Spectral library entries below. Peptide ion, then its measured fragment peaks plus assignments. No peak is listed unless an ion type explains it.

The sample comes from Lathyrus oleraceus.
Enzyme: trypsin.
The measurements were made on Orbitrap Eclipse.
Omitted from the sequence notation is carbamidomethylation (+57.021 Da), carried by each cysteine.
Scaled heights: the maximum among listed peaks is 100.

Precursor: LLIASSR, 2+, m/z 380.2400
-----
<peak mz="86.096" i="100"/> immonium L/I
<peak mz="157.134" i="7"/> IA-CO internal
<peak mz="158.092" i="8"/> y1-NH3
<peak mz="175.119" i="25"/> y1
<peak mz="185.129" i="7"/> IA internal
<peak mz="199.181" i="53"/> a2
<peak mz="227.176" i="15"/> b2
<peak mz="245.125" i="7"/> y2-NH3
<peak mz="332.157" i="6"/> y3-NH3
<peak mz="349.184" i="12"/> y3
<peak mz="420.221" i="46"/> y4
<peak mz="533.305" i="79"/> y5
<peak mz="646.387" i="16"/> y6
-----
ID confidence: 99%

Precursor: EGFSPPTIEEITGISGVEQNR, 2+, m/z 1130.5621
-----
<peak mz="120.080" i="14"/> immonium F
<peak mz="175.119" i="7"/> y1
<peak mz="278.150" i="8"/> PPT-H2O internal
<peak mz="296.158" i="12"/> PPT internal
<peak mz="334.141" i="9"/> b3
<peak mz="409.243" i="7"/> PPTI internal
<peak mz="417.221" i="13"/> y3
<peak mz="538.287" i="14"/> PPTIE internal
<peak mz="546.263" i="15"/> y4
<peak mz="702.352" i="15"/> y6
<peak mz="789.383" i="41"/> y7
<peak mz="829.414" i="8"/> b8
<peak mz="902.461" i="7"/> y8
<peak mz="920.476" i="100"/> y17 2+
<peak mz="959.487" i="36"/> y9
<peak mz="1060.539" i="47"/> y10
<peak mz="1173.629" i="18"/> y11
<peak mz="1302.660" i="27"/> y12
<peak mz="1431.707" i="32"/> y13
<peak mz="1544.791" i="11"/> y14
-----
ID confidence: 99%